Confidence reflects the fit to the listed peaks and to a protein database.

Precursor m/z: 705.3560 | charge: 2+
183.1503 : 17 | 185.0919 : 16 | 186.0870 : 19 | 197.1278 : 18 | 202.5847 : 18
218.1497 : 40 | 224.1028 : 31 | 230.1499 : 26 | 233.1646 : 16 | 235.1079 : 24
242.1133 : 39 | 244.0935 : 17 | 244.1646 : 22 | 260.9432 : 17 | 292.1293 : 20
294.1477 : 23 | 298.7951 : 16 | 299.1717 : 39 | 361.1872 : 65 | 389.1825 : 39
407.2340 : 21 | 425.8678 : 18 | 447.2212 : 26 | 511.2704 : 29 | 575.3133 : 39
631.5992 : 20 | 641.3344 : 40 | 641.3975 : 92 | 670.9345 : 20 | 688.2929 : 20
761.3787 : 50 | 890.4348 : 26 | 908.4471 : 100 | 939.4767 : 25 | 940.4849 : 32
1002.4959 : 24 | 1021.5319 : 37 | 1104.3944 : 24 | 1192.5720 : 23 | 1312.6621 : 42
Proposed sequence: PSGFLFADKGGDAK (0.99)
Monoisotopic mass: 1408.6987 Da
Precursor mass error: -0.9 ppm
Matched intensity: 54%
Bonds covered: 9 of 13
Taxon: Chlorobaculum tepidum
Cleavage: one end was not made by the enzyme
Marked peaks:
183.1503 : 17 "?" | 185.0919 : 16 "b2" | 186.0870 : 19 "?" | 197.1278 : 18 "?" | 202.5847 : 18 "?"
218.1497 : 40 "y2" | 224.1028 : 31 "b3-H2O" | 230.1499 : 26 "?" | 233.1646 : 16 "?" | 235.1079 : 24 "?"
242.1133 : 39 "b3" | 244.0935 : 17 "internal GDA" | 244.1646 : 22 "?" | 260.9432 : 17 "?" | 292.1293 : 20 "internal SGF"
294.1477 : 23 "?" | 298.7951 : 16 "?" | 299.1717 : 39 "?" | 361.1872 : 65 "a4" | 389.1825 : 39 "b4"
407.2340 : 21 "?" | 425.8678 : 18 "?" | 447.2212 : 26 "y5" | 511.2704 : 29 "y10(2+)" | 575.3133 : 39 "y6"
631.5992 : 20 "?" | 641.3344 : 40 "?" | 641.3975 : 92 "?" | 670.9345 : 20 "?" | 688.2929 : 20 "?"
761.3787 : 50 "y8" | 890.4348 : 26 "y9-H2O" | 908.4471 : 100 "y9" | 939.4767 : 25 "?" | 940.4849 : 32 "?"
1002.4959 : 24 "b10-H2O" | 1021.5319 : 37 "y10" | 1104.3944 : 24 "?" | 1192.5720 : 23 "b12" | 1312.6621 : 42 "y13"

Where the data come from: Taxonomy: Chlorobaculum tepidum TLS. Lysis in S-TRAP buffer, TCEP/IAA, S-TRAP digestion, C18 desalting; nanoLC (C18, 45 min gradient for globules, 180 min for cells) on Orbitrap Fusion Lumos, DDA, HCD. The sample: material: whole cell lysate; time: 40 hours post incubation. For digestion, trypsin was used. Precursors were fragmented using HCD.